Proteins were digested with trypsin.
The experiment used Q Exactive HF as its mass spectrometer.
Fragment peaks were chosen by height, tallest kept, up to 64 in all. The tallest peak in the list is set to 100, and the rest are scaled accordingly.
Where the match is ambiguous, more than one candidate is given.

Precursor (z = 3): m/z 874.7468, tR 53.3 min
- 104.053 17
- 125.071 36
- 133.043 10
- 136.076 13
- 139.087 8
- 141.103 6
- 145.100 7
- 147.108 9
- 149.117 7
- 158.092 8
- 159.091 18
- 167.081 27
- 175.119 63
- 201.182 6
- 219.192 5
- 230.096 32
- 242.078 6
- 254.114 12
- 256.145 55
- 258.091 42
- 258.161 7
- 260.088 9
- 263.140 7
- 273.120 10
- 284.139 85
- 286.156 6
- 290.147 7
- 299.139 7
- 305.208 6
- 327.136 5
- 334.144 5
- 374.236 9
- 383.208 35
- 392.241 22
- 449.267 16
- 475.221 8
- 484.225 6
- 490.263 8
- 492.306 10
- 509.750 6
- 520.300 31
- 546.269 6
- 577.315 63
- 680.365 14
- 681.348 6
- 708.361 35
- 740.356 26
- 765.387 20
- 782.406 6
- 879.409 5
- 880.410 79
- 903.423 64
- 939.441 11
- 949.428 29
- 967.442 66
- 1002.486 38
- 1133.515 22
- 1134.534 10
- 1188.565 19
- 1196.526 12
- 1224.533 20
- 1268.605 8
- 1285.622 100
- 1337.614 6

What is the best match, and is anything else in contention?
[+304.2054]-SGAGMGDSPC[+57.0215]IPWVYYSTVDR [confident]

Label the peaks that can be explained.
175.119 y1 +R, 290.147 y2 +D, 490.263 y4 +TV, 740.356 y6 +YS, 903.423 y7 +Y, 1002.486 y8 +V, 1188.565 y9 +W, 1285.622 y10 +P, 392.241 b1 +[+304.2054]-S, 449.267 b2 +G, 520.300 b3 +A, 577.315 b4 +G, 708.361 b5 +M, 765.387 b6 +G, 880.410 b7 +D, 967.442 b8 +S, 1224.533 b10 +PC[+57.0215], 1337.614 b11 +I, 158.092 y1-NH3, 273.120 y2-NH3, 1268.605 y10-NH3, 949.428 b8-H2O, 492.306 a3, 1196.526 a10, 230.096 int. PC[+57.0215]-CO, 242.078 int. GDS-H2O, 256.145 int. PW-CO, 258.091 int. PC[+57.0215], 258.161 int. WV-CO, 260.088 int. GDS, 263.140 int. VY, 284.139 int. PW, 286.156 int. WV, 299.139 int. YY-CO, 327.136 int. YY, 383.208 int. PWV, 546.269 int. PWVY, 104.053 imm M, 133.043 imm C(cam), 136.076 imm Y, 159.091 imm W

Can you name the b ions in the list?
b1, b2, b3, b4, b5, b6, b7, b8, b10 and b11.

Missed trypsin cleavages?
There are none.

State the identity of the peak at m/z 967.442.
Identity of m/z 967.442: b8 - the first 8 residues (SGAGMGDS), charge 1+.